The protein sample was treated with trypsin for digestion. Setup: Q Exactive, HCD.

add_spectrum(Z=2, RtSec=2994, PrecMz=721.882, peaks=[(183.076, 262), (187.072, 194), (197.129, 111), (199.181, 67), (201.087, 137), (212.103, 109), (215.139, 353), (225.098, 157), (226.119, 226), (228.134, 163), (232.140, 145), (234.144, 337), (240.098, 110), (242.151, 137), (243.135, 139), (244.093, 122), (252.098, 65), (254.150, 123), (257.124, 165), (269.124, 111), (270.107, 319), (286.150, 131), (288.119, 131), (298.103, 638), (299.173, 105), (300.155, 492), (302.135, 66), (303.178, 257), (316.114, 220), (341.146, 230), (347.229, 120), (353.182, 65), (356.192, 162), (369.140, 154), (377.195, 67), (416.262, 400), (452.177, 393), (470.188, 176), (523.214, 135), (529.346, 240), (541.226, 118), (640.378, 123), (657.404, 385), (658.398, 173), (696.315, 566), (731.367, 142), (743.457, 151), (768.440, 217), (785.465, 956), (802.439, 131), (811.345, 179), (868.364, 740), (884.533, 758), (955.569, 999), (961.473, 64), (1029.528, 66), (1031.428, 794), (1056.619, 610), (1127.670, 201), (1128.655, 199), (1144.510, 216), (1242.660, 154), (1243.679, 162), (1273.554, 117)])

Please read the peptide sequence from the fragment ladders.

From precursor m/z 721.882 and charge 2+, the neutral mass comes to 1441.749 Da.

From a start of water plus a proton (19.018), the y ions read from the C-terminal end:
y2 303.178: +284.160 = a gap (could be Q + R, in either order)
y3 416.262: +113.084 = L/I
y4 529.346: +113.084 = L/I
y5 657.404: +128.058 = Q
y6 785.465: +128.061 = Q
y7 884.533: +99.068 = V
y8 955.569: +71.036 = A
y9 1056.619: +101.050 = T
From the end of the y ladder to the whole peptide (MH+): 386.14 = an unread stretch

The b series is read from the N-terminus and starts from a proton (1.007):
b2 201.087: +200.080 = a gap (could be A + E, in either order)
b3 316.114: +115.027 = D

Given the precursor mass, the b ion at 316.114 and the y ion at 1056.619 break bonds that are 71.03 apart: A

Reading, N- to C-terminus: [200.080]DATAVQQLL[284.160] (unresolved stretches are given as masses). L is written for L/I.

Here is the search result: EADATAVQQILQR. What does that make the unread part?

200.080 Da is EA, whose residues add up to 200.080.
284.160 Da is QR, whose residues add up to 284.160.
Its calculated mass is 1441.753 Da, and the precursor gives 1441.749.

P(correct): 0.99
Peak annotations: 183.08 = b2-H2O, 187.07 = internal AD, 201.09 = b2, 228.13 = internal VQ, 242.15 = internal QI, 257.12 = internal QQ, 286.15 = y2-NH3, 288.12 = a3, 298.10 = b3-H2O, 299.17 = internal AVQ, 303.18 = y2, 316.11 = b3, 356.19 = internal VQQ, 369.14 = b4-H2O, 416.26 = y3, 470.19 = b5-H2O, 529.35 = y4, 541.23 = b6-H2O, 640.38 = y5-NH3, 657.40 = y5, 768.44 = y6-NH3, 785.47 = y6, 884.53 = y7, 955.57 = y8, 1056.62 = y9